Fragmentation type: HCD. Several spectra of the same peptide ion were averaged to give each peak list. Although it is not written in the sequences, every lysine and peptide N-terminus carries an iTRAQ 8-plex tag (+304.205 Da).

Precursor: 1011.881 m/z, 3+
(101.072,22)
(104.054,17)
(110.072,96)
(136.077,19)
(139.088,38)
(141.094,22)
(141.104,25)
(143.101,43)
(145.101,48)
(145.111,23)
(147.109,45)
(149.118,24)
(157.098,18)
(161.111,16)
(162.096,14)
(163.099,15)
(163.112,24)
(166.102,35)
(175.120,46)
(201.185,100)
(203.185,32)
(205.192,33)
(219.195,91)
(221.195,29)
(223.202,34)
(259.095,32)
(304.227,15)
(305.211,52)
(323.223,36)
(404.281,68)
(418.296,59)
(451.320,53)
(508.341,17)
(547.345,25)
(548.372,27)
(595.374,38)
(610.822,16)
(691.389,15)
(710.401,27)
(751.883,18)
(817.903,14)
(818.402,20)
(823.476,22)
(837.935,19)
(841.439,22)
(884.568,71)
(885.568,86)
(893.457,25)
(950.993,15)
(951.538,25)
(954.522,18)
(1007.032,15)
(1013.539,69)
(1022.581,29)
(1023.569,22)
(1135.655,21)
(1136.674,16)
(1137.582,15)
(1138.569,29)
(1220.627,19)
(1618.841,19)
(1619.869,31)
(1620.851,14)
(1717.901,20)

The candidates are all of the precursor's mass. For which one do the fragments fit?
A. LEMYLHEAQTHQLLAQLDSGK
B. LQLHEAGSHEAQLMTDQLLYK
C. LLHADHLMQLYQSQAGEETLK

Answer: A
Match counts for b and y ions: 15 for A, 2 for B and 2 for C.

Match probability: 0.99
Identified fragments:
101.072: imm Q
104.054: imm M
110.072: imm H
136.077: imm Y
305.211: whole tag
418.296: b1
451.320: y1
508.341: y2
547.345: b2
595.374: y3
610.822: b7++
710.401: y4
751.883: b10-H2O++
823.476: y5
841.439: b4
893.457: b12++
951.538: y6
954.522: b5
1022.581: y7
1023.569: y7 13C
1135.655: y8
1136.674: y8 13C
1220.627: b7